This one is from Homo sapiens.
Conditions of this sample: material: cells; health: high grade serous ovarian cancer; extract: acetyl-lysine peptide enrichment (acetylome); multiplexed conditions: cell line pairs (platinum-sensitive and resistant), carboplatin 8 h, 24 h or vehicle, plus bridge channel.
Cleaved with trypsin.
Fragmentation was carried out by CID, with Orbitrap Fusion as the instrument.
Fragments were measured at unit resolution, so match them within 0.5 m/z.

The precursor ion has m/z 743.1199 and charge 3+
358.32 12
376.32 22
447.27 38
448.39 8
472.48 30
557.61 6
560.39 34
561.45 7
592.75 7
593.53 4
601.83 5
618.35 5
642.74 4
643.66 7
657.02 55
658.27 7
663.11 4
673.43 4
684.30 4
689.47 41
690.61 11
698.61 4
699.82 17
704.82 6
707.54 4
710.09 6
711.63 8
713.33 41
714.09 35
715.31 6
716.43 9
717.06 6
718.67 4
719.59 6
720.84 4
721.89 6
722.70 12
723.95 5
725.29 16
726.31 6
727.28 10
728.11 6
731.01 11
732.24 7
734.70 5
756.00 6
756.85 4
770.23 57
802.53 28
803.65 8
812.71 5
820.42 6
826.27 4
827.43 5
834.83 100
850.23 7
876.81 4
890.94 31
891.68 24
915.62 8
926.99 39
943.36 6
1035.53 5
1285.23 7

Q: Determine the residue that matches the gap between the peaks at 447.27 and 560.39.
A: For a gap of 113.12, the match is leucine or isoleucine (L/I), with residue mass 113.08.

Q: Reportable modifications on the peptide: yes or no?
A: Yes, this peptide carries a TMT 6/10/11-plex tag on the N-terminus, acetylation on K7 and a TMT 6/10/11-plex tag on K15.

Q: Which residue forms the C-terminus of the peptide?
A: It is lysine (K).

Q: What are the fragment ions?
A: 376.32 y1, 447.27 y2, 448.39 y2 13C, 472.48 b6^2, 560.39 y3, 561.45 y3 13C, 657.02 b9^2, 689.47 y4, 690.61 y4 13C, 713.33 b10^2, 770.23 b11^2, 802.53 y5, 803.65 y5 13C, 834.83 b12^2, 890.94 b13^2, 915.62 y6, 926.99 b14^2

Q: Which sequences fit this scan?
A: [+229.1629]-RLTDLDK[+42.0106]AQLLEIAK[+229.1629]
Conf.: very high

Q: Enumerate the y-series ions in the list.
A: y1, y2, y3, y4, y5 and y6.

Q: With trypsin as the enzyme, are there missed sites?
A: n = 1; after R1.